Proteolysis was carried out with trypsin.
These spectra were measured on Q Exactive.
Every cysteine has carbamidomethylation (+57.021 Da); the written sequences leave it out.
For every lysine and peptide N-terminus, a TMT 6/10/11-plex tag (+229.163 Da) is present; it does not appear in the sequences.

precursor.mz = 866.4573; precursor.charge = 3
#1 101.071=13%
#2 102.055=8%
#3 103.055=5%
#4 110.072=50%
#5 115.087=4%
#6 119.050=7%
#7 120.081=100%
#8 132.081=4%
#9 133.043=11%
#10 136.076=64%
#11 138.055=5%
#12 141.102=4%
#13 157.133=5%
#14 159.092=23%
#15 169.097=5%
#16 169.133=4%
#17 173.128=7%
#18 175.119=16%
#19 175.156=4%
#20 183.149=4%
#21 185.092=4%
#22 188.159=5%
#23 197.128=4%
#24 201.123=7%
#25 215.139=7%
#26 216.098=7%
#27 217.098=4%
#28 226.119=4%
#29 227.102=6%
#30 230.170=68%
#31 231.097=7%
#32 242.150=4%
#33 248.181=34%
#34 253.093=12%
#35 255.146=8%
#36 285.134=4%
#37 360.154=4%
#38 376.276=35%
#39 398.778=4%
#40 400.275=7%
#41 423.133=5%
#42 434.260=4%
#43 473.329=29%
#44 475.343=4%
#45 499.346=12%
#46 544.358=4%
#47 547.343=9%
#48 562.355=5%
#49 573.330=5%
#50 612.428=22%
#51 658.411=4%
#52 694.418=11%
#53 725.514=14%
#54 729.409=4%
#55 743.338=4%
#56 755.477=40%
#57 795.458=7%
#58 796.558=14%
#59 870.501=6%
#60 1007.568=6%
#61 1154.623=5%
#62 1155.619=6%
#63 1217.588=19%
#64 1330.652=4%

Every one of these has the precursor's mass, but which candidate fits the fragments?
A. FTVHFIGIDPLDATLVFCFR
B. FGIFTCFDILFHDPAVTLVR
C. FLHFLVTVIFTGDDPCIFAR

FGIFTCFDILFHDPAVTLVR, choice B.

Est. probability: 90%
What each peak is:
* 175.119 = y1
* 755.477 = y7
* 870.501 = y8
* 1007.568 = y9
* 1154.623 = y10
* 434.260 = b2
* 547.343 = b3
* 694.418 = b4
* 795.458 = b5
* 1217.588 = b8
* 1330.652 = b9
* 423.133 = int. CFD
* 110.072 = immonium H
* 120.081 = immonium F
* 133.043 = immonium C(cam)
* 230.170 = cleaved tag
* 1155.619 = y10 iso1